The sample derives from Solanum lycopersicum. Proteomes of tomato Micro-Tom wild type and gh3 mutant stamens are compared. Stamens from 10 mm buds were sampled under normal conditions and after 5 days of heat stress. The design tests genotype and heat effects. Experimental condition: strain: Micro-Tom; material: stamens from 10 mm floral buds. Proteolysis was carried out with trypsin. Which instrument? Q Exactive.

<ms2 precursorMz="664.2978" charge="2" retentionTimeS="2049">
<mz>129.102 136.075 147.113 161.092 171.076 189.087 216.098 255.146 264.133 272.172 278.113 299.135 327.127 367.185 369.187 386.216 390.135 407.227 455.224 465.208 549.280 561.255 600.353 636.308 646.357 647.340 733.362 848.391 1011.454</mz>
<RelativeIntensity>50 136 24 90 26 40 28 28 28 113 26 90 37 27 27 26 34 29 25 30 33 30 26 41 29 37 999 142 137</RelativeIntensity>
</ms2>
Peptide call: TSQYDPSYNPR
Posterior probability: 99%
Mods: none
Elemental formula: C57H82N16O21
Precursor mass error: -2.3 ppm
Measured neutral mass: 1326.581 Da
Order not shown by the fragments: T1-S2, P10-R11
Fragment assignments:
  272.172 y2
  386.216 y3
  549.280 y4
  636.308 y5
  733.362 y6
  367.185 y6++
  848.391 y7
  1011.454 y8
  189.087 b2
  255.146 y2-NH3
  369.187 y3-NH3
  561.255 y9-H2O++
  171.076 b2-H2O
  299.135 b3-H2O
  161.092 a2
  216.098 int(SQ)
  278.113 int(YN)
  136.075 imm Y